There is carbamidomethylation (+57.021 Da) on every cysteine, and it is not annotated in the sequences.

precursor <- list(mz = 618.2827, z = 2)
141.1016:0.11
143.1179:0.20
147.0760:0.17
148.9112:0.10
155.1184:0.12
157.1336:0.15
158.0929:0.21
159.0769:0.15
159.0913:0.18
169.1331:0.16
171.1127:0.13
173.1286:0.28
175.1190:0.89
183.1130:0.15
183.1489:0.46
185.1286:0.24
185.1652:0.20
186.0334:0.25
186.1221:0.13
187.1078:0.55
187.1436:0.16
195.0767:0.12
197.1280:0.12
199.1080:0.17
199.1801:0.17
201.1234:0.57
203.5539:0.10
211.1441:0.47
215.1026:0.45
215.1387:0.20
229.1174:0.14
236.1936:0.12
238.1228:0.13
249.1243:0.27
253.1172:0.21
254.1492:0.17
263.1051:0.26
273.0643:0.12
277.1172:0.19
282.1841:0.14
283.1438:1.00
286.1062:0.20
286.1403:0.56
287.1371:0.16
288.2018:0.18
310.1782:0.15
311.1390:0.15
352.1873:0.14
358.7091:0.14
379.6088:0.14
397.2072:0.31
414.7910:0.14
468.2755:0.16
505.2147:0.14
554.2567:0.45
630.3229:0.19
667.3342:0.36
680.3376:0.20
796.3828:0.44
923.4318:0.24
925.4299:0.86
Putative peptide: YFEELSYER
Match confidence: 99%
Mods: none | Elemental formula: C57H78N12O19 | Monoisotopic mass: 1234.5506 Da | Share of listed intensity explained: 29% | Bonds covered: 5 of 8 | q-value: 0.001 | Protein's organism: Madurella mycetomatis | Neutral mass: 1234.551 Da | Termini: one end was not made by the enzyme
Assignments:
mz,ion
158.0929,y1-NH3
175.1190,y1
283.1438,a2
287.1371,y2-NH3
311.1390,b2
554.2567,y4
667.3342,y5
796.3828,y6
925.4299,y7

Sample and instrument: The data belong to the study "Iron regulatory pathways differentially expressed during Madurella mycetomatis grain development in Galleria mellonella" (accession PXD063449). The sample is from Madurella mycetomatis. Madurella mycetomatis grain formation was studied in a Galleria mellonella larval infection model by transcriptomics. Sample details: strain: MM55; material: mycelia; treatment: iron limitation; time: 7 days; medium: iron-deplete yeast nitrogen base with glucose and glutamine, pH 6.5; extract: SDS lysate, FASP tryptic digest. Cleaved with trypsin. Which instrument and fragmentation? Q Exactive and HCD.